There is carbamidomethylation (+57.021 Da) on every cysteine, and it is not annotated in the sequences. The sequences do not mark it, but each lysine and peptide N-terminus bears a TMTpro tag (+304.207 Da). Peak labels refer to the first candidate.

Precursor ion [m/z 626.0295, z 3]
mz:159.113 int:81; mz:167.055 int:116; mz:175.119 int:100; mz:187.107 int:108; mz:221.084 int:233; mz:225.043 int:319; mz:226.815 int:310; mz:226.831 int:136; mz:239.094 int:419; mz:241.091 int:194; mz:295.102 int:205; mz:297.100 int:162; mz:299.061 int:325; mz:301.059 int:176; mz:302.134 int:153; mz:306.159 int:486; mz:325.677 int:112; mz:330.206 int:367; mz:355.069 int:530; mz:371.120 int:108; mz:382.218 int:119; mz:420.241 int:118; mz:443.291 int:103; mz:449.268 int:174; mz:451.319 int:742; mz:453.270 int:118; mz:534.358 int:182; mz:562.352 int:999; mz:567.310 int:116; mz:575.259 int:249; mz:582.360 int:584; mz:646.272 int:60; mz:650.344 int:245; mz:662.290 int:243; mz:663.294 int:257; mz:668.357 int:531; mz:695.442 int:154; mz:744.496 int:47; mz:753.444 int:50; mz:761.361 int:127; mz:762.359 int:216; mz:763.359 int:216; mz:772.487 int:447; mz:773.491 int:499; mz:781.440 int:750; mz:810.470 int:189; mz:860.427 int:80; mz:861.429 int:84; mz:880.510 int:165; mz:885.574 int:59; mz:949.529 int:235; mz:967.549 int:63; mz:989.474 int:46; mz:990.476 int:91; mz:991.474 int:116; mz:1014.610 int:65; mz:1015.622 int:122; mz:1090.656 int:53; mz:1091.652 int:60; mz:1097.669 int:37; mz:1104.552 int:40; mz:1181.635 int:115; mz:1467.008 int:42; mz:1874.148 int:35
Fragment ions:
y1 +K: 451.319
y2 +M: 582.360
y3 +L: 695.442
y4 +D: 810.470
b1 +D: 420.241
b2 +F: 567.310
b3 +T: 668.357
b4 +L: 781.440
b5 +V: 880.510
b6 +S: 967.549
b8 +VD: 1181.635
b3-18: 650.344
b6-18: 949.529
a4: 753.444
internal SVD: 302.134
First choice: DFTLVSVDLMK
Certainty: high
Molecular formula: C73[13C]14H144N14[15N]4O24S | Monoisotopic mass: 1875.0673 Da | Precursor error: -0.3 ppm | Intensity explained: 31% | Bonds covered: 10 of 10 | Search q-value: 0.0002 | Observed mass: 1875.067 Da
Another precursor seems to contribute: SGIPLLEVVSGPDMR (3+), giving y1 175.119, y2 306.159, b2 449.268, b3 562.352, y5 575.259, y6 662.290, y7 761.361, b5 772.487, y8 860.427, b6 885.574, y9 989.474, b7 1014.610

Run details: Enzyme: trypsin. Acquisition instrument: Orbitrap Fusion Lumos.